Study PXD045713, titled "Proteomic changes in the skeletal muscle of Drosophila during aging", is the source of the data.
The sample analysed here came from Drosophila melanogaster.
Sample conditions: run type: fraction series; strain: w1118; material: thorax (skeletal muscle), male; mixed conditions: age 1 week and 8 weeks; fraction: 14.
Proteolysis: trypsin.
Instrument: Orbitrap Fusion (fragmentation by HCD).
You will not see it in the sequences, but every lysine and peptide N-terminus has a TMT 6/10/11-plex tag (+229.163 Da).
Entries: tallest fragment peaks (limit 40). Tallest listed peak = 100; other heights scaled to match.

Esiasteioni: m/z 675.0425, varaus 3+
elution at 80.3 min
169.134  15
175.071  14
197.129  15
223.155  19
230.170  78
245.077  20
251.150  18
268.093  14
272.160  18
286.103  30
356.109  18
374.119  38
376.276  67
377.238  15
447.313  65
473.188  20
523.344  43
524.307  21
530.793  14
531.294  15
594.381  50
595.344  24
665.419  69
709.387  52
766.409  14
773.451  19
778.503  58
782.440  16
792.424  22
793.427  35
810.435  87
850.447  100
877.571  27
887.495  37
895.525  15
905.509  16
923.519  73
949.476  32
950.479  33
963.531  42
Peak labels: 376.276 [y1] | 447.313 [y2] | 793.427 [y6] | 850.447 [y7] | 963.531 [y8] | 377.238 [b1] | 524.307 [b2] | 595.344 [b3] | 709.387 [b4] | 810.435 [b5] | 923.519 [b6] | 530.793 [b7(2+)] | 792.424 [b5-18] | 905.509 [b6-18] | 782.440 [a5] | 895.525 [a6] | 175.071 [int(SS)] | 223.155 [int(LH-28)] | 251.150 [int(LH)] | 230.170 [tag ion] | 531.294 [b7(2+)+i]
Matches:
* FFANTLHLGGSSDAK (90%)
Chemical formula: C86[13C]8H145N21[15N]2O26
Explained intensity: 59%
Bond coverage: 11 of 14
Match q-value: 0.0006
Species: Drosophila melanogaster
Neutral mass: 2022.106 Da
Residues the ladder does not order: G10-D13